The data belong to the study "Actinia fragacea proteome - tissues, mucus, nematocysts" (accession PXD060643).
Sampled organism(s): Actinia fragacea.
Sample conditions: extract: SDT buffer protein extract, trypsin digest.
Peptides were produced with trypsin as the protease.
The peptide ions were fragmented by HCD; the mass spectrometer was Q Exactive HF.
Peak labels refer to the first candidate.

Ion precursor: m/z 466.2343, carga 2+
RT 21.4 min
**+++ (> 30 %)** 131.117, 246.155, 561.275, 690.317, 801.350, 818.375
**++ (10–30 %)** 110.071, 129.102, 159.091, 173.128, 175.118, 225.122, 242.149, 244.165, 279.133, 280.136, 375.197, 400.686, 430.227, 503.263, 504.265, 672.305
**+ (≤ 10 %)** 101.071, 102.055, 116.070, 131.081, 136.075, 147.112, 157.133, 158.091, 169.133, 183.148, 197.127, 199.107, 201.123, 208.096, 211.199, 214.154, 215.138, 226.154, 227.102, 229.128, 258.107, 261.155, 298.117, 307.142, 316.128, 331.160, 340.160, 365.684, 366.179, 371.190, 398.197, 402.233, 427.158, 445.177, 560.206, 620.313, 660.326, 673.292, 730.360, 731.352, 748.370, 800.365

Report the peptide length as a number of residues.
It contains 7 residues.

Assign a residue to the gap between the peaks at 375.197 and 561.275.
The spacing of 186.078 matches tryptophan (W), whose residue mass is 186.079.

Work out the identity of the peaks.
101.071 [Imm-Q]; 102.055 [Imm-E]; 158.091 [y1-NH3]; 159.091 [Imm-W]; 175.118 [y1]; 214.154 [a2]; 225.122 [b2-NH3]; 229.128 [y2-NH3]; 242.149 [b2]; 246.155 [y2]; 258.107 [QE internal]; 298.117 [EW-H2O internal]; 316.128 [EW internal]; 371.190 [b3]; 375.197 [y3]; 400.686 [y6-H2O++]; 561.275 [y4]; 672.305 [y5-H2O]; 673.292 [y5-NH3]; 690.317 [y5]; 800.365 [y6-H2O]; 801.350 [y6-NH3]; 818.375 [y6]

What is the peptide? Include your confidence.
IQEWEAR
Match confidence: very high